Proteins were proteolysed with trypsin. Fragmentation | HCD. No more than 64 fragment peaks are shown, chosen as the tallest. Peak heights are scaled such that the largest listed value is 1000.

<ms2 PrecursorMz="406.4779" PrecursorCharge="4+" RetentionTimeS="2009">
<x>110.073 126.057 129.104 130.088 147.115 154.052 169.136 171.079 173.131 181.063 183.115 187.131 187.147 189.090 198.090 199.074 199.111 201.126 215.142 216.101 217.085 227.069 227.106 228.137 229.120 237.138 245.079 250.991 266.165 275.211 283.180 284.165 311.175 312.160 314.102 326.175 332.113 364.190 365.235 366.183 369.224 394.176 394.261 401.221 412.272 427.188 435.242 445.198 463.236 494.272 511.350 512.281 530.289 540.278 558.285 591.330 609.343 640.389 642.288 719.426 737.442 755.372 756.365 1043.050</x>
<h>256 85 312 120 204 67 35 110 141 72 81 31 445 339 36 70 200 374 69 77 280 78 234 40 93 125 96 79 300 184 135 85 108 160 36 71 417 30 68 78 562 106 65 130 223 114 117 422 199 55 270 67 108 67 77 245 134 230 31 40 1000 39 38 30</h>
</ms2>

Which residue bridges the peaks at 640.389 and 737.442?
Here the gap is 97.053, a match for proline (P) with its residue mass of 97.053.

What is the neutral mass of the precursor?
From (m/z − 1.00728) × 4 we get 1621.882 Da.

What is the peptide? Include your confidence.
LSEDLNTIPEVHKK
Assignment confidence: confident
Also possible: none

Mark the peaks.
110.073 [Imm-H] | 129.104 [y1-H2O] | 130.088 [y1-NH3] | 147.115 [y1] | 173.131 [a2] | 183.115 [b2-H2O] | 187.147 [internal-TI-CO] | 189.090 [internal-SE-CO] | 198.090 [internal-NT-H2O] | 199.074 [internal-SE-H2O] | 199.111 [internal-PE-CO] | 201.126 [b2] | 215.142 [internal-TI] | 216.101 [internal-NT] | 217.085 [internal-SE] | 227.069 [internal-ED-H2O] | 227.106 [internal-PE] | 228.137 [internal-LN] | 229.120 [internal-DL] | 237.138 [internal-VH] | 245.079 [internal-ED] | 266.165 [internal-HK] | 275.211 [y2] | 312.160 [b3-H2O] | 314.102 [internal-SED-H2O] | 326.175 [internal-PEV] | 332.113 [internal-SED] | 365.235 [internal-VHK] | 366.183 [internal-EVH] | 369.224 [y6 2+] | 394.261 [y3-H2O] | 412.272 [y3] | 427.188 [b4-H2O] | 445.198 [b4] | 463.236 [internal-PEVH] | 530.289 [a5] | 540.278 [b5-H2O] | 558.285 [b5] | 591.330 [internal-PEVHK] | 640.389 [y5] | 719.426 [y6-H2O] | 737.442 [y6] | 755.372 [b7-H2O]

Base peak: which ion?
Identity of m/z 737.442: y6 - the last 6 residues (PEVHKK), charge 1+.

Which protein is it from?
Antizyme inhibitor 1 (AZIN1, O14977), residues 328 to 341.

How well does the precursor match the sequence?
The calculated m/z equals 406.4742; accordingly, the error equals +9.2 ppm.

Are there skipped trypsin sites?
1 skipped, after K13.